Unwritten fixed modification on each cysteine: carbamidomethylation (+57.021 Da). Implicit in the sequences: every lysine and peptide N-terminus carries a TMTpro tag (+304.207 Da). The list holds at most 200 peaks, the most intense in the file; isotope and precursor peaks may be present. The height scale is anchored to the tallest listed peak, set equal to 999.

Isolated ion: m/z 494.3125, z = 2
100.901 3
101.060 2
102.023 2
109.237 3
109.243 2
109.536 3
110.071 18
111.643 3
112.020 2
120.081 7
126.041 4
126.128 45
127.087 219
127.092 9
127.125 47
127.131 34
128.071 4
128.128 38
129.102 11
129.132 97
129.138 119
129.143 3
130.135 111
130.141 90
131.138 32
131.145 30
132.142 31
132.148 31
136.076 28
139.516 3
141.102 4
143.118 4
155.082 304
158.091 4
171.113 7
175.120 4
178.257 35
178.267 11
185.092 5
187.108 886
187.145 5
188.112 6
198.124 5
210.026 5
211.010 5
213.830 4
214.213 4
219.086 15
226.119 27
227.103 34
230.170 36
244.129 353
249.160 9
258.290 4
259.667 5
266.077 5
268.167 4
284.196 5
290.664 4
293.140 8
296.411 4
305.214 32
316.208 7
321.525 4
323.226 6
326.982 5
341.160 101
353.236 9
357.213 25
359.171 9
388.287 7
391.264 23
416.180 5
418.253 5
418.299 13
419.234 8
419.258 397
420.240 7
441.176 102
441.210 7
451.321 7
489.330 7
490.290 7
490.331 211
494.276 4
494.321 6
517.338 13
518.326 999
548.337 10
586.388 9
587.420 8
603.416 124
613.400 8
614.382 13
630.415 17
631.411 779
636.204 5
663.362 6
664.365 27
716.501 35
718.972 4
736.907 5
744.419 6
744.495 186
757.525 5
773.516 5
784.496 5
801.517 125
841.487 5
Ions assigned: 187.108: y2 +PA; 244.129: y3 +G; 357.213: y4 +I; 419.258: b1 +N; 518.326: b2 +V; 631.411: b3 +I; 744.495: b4 +I; 801.517: b5 +G; 226.119: y3-18; 613.400: b3-18; 614.382: b3-17; 784.496: b5-17; 391.264: a1; 490.331: a2; 603.416: a3; 716.501: a4; 773.516: a5; 127.087: internal GP-28; 143.118: internal IG-28; 155.082: internal GP; 171.113: internal IG; 268.167: internal IGP; 284.196: internal IIG; 305.214: intact tag; 126.128: reporter ion; 127.125: reporter ion; 127.131: reporter ion; 128.128: reporter ion; 129.132: reporter ion; 129.138: reporter ion; 129.143: reporter ion; 130.135: reporter ion; 130.141: reporter ion; 131.138: reporter ion; 131.145: reporter ion; 132.142: reporter ion; 132.148: reporter ion; 188.112: y2 13C
Candidate sequences:
1. NVIIGPA - 0.98
Calculated mass: 986.6085 Da
Intensity explained: 88%
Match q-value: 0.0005
From protein: Protein-glutamine gamma-glutamyltransferase 2 (Tgm2, P21981)
Position in protein: 680-686
Taxon: Mus musculus

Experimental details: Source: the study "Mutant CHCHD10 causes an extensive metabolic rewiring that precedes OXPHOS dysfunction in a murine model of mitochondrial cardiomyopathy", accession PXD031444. The analysed material came from Mus musculus. Conditions of this sample: material: heart. The proteins were cleaved with trypsin. Fragmentation: HCD; instrument: Orbitrap Fusion Lumos.